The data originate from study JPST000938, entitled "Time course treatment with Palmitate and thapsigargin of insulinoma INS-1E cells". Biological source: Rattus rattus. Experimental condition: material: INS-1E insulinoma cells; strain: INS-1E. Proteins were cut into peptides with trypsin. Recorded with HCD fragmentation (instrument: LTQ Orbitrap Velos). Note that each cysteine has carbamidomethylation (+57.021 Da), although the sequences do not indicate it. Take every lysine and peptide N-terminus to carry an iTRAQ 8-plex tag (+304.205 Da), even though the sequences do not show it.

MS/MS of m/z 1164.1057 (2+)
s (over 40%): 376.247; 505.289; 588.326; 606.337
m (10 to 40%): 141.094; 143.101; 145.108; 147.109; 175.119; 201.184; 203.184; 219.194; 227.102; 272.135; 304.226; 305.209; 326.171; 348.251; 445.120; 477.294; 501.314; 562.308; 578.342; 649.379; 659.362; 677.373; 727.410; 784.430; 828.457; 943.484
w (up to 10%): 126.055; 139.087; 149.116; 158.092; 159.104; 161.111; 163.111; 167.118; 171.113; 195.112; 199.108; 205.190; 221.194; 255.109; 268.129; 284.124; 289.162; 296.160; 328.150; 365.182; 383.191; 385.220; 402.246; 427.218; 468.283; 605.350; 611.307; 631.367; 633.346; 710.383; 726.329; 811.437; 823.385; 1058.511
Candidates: {"AETAPPPTSIDDTPEVLNR": "confident"}
Molecular formula: C93[13C]7H163N26[15N]O36
Calculated monoisotopic mass: 2326.1959 Da
Precursor mass error: +0.4 ppm
Intensity explained: 68%
Bond coverage: 12 of 18
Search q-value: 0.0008
Precursor neutral mass: 2326.197 Da
Fragment matches: 158.09 is y1-NH3+ | 167.12 is internal-PP-CO | 171.11 is internal-PT-CO | 175.12 is y1+ | 195.11 is internal-PP | 199.11 is internal-PT | 227.10 is internal-PE | 272.14 is y2-NH3+ | 289.16 is y2+ | 296.16 is internal-PPT | 305.21 is whole tag | 326.17 is internal-PEV | 328.15 is internal-TPE | 348.25 is a1+ | 376.25 is b1+ | 383.19 is internal-PPTS | 385.22 is y3-NH3+ | 402.25 is y3+ | 427.22 is internal-TPEV | 477.29 is a2+ | 501.31 is y4+ | 505.29 is b2+ | 578.34 is a3+ | 588.33 is b3-H2O+ | 606.34 is b3+ | 611.31 is internal-PPTSID | 649.38 is a4+ | 659.36 is b4-H2O+ | 677.37 is b4+ | 710.38 is y6-NH3+ | 727.41 is y6+ | 811.44 is y7-NH3+ | 828.46 is y7+ | 943.48 is y8+ | 1058.51 is y9+